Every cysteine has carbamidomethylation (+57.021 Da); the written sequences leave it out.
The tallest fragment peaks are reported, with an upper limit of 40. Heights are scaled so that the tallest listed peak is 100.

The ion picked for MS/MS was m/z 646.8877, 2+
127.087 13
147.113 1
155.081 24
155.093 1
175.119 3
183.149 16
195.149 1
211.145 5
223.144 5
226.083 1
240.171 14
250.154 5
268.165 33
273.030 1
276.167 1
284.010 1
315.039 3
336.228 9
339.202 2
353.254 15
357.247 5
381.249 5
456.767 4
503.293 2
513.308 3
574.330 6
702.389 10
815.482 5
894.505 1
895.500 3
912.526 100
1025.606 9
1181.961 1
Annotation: {"y1 +R": 175.119, "y2 +T": 276.167, "y4 +NL": 503.293, "y5 +A": 574.330, "y6 +Q": 702.389, "y8 +PL": 912.526, "y8^2": 456.767, "y9 +L": 1025.606, "y9^2": 513.308, "b2 +GP": 155.081, "b3 +I": 268.165, "b4 +L": 381.249, "y8-NH3": 895.500, "b3-H2O": 250.154, "a2": 127.087, "a3": 240.171, "a4": 353.254, "internal PI-CO": 183.149, "internal PI": 211.145, "internal PLQ": 339.202}
Top candidate: GPILPLQANLTR
Confidence in the match: confident, 99%
Alternatives: n/a
Modifications: none | Formula: C58H101N17O16 | Theoretical neutral mass: 1291.7612 Da | Precursor mass error: -0.3 ppm | Bonds covered: 8 of 11 | Source protein: Cyclic AMP-responsive element-binding protein 3 (CREB3, O43889) | Residues: 340-351 | Species: Homo sapiens | Stretches of unproven order: G1-P2, P5-L6, N9-L10

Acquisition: The analysed material came from Homo sapiens. Peptides were generated by digestion with trypsin. Fragmented by HCD.